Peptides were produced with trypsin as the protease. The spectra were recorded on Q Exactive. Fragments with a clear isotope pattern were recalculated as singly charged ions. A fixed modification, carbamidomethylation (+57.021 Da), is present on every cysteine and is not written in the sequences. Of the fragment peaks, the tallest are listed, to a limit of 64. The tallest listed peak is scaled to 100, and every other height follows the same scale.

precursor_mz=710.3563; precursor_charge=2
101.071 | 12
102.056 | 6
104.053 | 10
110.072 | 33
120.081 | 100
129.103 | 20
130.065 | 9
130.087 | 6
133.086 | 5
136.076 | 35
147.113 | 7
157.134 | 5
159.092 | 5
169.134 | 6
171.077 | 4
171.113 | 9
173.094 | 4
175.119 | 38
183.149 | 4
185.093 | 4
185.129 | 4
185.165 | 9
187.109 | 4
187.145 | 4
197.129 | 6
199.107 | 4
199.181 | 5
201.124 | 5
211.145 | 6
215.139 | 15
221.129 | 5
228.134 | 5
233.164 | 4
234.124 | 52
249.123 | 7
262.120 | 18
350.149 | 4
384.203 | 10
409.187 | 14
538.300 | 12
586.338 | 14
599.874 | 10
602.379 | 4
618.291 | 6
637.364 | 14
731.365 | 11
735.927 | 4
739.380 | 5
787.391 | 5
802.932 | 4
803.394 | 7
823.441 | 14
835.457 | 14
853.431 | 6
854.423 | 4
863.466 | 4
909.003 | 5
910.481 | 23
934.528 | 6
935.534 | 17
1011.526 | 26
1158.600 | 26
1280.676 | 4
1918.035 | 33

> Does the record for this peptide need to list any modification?
No reportable modification.

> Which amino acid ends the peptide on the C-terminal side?
R, that is, arginine.

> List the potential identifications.
NFFTSWVTYVR - 99%

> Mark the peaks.
175.119 → y1+
538.300 → y4+
637.364 → y5+
823.441 → y6+
910.481 → y7+
1011.526 → y8+
1158.600 → y9+
262.120 → b2+
409.187 → b3+
234.124 → a2+
201.124 → internal VT
221.129 → internal FT-CO
249.123 → internal FT
120.081 → immonium F
136.076 → immonium Y
159.092 → immonium W

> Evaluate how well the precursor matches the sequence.
The m/z calculates to 710.3564, so the error is -0.2 ppm.

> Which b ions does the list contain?
b2 and b3.